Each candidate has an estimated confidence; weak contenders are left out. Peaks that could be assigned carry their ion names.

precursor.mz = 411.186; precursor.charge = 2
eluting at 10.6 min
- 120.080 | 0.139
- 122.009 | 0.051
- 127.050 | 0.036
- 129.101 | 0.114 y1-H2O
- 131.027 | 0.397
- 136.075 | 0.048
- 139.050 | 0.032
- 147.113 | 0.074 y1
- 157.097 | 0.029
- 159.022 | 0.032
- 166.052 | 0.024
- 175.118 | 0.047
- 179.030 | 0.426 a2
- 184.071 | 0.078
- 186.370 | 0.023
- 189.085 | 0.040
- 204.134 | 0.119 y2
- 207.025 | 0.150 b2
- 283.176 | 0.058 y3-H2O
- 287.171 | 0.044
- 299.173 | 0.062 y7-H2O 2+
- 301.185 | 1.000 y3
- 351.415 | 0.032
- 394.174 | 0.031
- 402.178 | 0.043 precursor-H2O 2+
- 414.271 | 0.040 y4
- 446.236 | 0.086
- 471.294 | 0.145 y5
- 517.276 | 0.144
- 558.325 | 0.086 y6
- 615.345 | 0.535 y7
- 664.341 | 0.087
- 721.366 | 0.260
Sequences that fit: {"GC(mmts)GSGLPGK": "secure"}
Modified residues: methylthio (MMTS) blocking on C2
Molecular formula: C32H56N10O11S2
Explained intensity: 63%
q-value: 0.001
Neutral mass: 820.357 Da

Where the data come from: Species sampled: Homo sapiens. The sample: material: amniotic fluid. Protein cleavage by trypsin. What were the spectra measured on? Orbitrap Exploris 480.